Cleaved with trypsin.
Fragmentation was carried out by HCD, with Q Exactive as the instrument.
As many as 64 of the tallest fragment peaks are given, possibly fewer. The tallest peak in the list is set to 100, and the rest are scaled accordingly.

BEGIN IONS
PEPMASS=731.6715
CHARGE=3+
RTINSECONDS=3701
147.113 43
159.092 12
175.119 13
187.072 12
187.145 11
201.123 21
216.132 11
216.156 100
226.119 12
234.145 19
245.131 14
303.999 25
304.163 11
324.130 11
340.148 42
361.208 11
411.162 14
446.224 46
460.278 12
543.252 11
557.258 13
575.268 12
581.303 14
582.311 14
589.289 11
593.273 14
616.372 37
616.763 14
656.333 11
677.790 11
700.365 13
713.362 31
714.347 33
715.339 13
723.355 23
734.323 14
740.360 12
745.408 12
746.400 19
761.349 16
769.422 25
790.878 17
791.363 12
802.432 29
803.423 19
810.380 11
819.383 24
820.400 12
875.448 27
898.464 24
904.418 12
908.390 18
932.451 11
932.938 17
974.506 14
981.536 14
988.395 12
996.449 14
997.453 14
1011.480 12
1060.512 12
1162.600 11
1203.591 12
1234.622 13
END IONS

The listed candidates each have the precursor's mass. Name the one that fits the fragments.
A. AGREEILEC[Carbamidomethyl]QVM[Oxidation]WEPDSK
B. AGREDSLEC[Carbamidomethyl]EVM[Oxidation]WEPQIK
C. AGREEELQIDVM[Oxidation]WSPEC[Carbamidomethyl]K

A, i.e. AGREEILEC[Carbamidomethyl]QVM[Oxidation]WEPDSK.

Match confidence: 0.99
Peak labels: 446.224 = y4 | 147.113 = y1 | 769.422 = b7 | 898.464 = b8 | 234.145 = y2 | 908.390 = y7 | 761.349 = y6 | 557.258 = y5-18 | 575.268 = y5 | 159.092 = imm. W | 543.252 = b5 | 216.132 = y2-18 | 656.333 = b6
Probably co-isolated: EGHSPEGSTATYHLLGPQEEGEGVVDVK (4+, m/z 731.35): 187.072 = b2 | 324.130 = b3 | 361.208 = y3 | 411.162 = b4 | 460.278 = y4 | 616.372 = y6 | 745.408 = y7 | 802.432 = y8 | 1060.512 = y10